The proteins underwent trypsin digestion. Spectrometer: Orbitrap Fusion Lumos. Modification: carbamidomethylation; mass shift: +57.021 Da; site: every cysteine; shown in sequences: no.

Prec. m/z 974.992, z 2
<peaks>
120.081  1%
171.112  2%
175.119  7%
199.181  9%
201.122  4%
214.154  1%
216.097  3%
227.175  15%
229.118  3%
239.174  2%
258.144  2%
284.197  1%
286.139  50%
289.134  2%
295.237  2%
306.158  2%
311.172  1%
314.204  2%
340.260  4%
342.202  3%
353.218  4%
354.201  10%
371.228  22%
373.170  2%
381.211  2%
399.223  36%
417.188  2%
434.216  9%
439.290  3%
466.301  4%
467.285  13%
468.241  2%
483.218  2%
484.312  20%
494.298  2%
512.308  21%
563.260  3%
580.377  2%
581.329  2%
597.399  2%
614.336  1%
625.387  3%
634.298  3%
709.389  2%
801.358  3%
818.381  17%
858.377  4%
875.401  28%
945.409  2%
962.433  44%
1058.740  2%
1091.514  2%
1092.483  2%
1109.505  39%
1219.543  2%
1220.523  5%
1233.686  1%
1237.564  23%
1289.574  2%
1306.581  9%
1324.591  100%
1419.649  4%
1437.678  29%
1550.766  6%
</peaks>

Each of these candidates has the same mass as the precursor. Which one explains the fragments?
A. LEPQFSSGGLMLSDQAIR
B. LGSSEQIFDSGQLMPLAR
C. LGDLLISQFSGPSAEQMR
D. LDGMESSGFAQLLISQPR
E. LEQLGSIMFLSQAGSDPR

Choose C, LGDLLISQFSGPSAEQMR. Per candidate, the matched b and y ions number 2 for A, 3 for B, 18 for C, 4 for D and 1 for E.

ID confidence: 0.99
Identified fragments: 1324.591 = y12 | 286.139 = b3 | 962.433 = y9 | 1109.505 = y10 | 399.223 = b4 | 1437.678 = y13 | 875.401 = y8 | 1237.564 = y11 | 371.228 = a4 | 512.308 = b5 | 484.312 = a5 | 818.381 = y7 | 227.175 = internal-LL | 199.181 = internal-LL-CO | 434.216 = y3 | 1306.581 = y12-H2O | 175.119 = y1 | 1550.766 = y14 | 1220.523 = y11-NH3 | 858.377 = y8-NH3 | 340.260 = internal-LLI | 201.122 = internal-IS | 634.298 = y5 | 229.118 = internal-DL | 801.358 = y7-NH3 | 563.260 = y4 | 342.202 = internal-DLL | 216.097 = internal-SQ | 625.387 = b6 | 494.298 = b5-H2O | 306.158 = y2 | 945.409 = y9-NH3 | 258.144 = a3 | 1219.543 = y11-H2O | 597.399 = a6 | 381.211 = b4-H2O | 171.112 = b2 | 417.188 = y3-NH3 | 289.134 = y2-NH3 | 314.204 = internal-LIS | 1092.483 = y10-NH3 | 120.081 = immonium F